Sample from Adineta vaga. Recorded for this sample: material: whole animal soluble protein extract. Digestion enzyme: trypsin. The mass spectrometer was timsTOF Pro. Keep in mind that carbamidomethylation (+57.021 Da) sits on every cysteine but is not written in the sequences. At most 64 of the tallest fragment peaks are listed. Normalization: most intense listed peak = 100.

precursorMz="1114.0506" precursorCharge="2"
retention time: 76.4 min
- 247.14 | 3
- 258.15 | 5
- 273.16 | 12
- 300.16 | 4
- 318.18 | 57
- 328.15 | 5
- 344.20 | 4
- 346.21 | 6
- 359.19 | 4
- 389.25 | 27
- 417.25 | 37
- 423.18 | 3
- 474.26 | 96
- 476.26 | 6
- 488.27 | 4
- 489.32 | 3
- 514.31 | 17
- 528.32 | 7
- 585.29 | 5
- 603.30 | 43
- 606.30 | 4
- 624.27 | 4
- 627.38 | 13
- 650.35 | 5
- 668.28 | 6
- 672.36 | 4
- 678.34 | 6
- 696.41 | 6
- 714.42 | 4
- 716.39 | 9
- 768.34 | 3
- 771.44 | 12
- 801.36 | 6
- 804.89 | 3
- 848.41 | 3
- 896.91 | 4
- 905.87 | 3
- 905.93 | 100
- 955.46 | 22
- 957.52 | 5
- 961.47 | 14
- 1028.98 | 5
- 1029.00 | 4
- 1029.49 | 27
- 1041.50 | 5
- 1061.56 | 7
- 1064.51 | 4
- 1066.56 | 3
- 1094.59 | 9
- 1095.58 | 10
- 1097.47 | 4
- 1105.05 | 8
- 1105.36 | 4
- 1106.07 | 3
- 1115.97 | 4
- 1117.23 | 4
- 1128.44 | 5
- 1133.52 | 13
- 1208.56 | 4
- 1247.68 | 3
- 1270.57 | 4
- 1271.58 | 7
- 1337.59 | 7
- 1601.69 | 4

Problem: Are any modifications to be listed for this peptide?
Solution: No, there is none to report.

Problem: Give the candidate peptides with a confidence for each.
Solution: VAFVPISGWHGDNMIEPTEK
Conf.: confident

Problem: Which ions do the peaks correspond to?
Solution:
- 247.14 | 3 n/a
- 258.15 | 5 y2-H2O
- 273.16 | 12 n/a
- 300.16 | 4 n/a
- 318.18 | 57 b3
- 328.15 | 5 n/a
- 344.20 | 4 internal FVP
- 346.21 | 6 n/a
- 359.19 | 4 n/a
- 389.25 | 27 a4
- 417.25 | 37 b4
- 423.18 | 3 n/a
- 474.26 | 96 y4
- 476.26 | 6 n/a
- 488.27 | 4 n/a
- 489.32 | 3 n/a
- 514.31 | 17 b5
- 528.32 | 7 n/a
- 585.29 | 5 y5-H2O
- 603.30 | 43 y5
- 606.30 | 4 n/a
- 624.27 | 4 n/a
- 627.38 | 13 b6
- 650.35 | 5 n/a
- 668.28 | 6 n/a
- 672.36 | 4 n/a
- 678.34 | 6 internal PISGWH
- 696.41 | 6 b7-H2O
- 714.42 | 4 b7
- 716.39 | 9 y6
- 768.34 | 3 n/a
- 771.44 | 12 b8
- 801.36 | 6 n/a
- 804.89 | 3 n/a
- 848.41 | 3 n/a
- 896.91 | 4 n/a
- 905.87 | 3 n/a
- 905.93 | 100 y16 2+
- 955.46 | 22 y17 2+
- 957.52 | 5 b9
- 961.47 | 14 y8
- 1028.98 | 5 n/a
- 1029.00 | 4 y18 2+
- 1029.49 | 27 n/a
- 1041.50 | 5 n/a
- 1061.56 | 7 n/a
- 1064.51 | 4 y19 2+
- 1066.56 | 3 n/a
- 1094.59 | 9 b10
- 1095.58 | 10 b10 isotope
- 1097.47 | 4 n/a
- 1105.05 | 8 precursor-H2O 2+
- 1105.36 | 4 n/a
- 1106.07 | 3 n/a
- 1115.97 | 4 n/a
- 1117.23 | 4 n/a
- 1128.44 | 5 n/a
- 1133.52 | 13 y10
- 1208.56 | 4 n/a
- 1247.68 | 3 n/a
- 1270.57 | 4 y11
- 1271.58 | 7 n/a
- 1337.59 | 7 n/a
- 1601.69 | 4 n/a

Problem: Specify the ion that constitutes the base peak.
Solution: m/z 905.93 is due to y16 2+, that is, the last 16 residues (PISGWHGDNMIEPTEK), charge 2+.

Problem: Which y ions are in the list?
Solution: y4, y5, y6, y8, y10, y11, y16, y17, y18 and y19.